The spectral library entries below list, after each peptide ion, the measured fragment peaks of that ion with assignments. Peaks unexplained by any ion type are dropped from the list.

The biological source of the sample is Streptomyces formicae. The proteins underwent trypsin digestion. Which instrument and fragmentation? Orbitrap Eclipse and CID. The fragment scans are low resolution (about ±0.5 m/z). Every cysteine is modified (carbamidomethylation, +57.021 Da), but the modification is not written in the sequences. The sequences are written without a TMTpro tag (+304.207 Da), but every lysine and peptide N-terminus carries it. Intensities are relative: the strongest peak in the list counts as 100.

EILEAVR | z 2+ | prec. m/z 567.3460
* 175.08:13 [y1]
* 257.12:5 [y2-NH3]
* 328.15:8 [y3-NH3]
* 345.21:59 [y3]
* 434.22:30 [b1]
* 435.30:9 [b1 iso1]
* 547.39:21 [b2]
* 558.34:41 [p-H2O++]
* 587.36:8 [y5]
* 660.44:24 [b3]
* 700.46:28 [y6]
* 789.49:100 [b4]
* 860.56:48 [b5]
* 959.62:53 [b6]
Confidence: good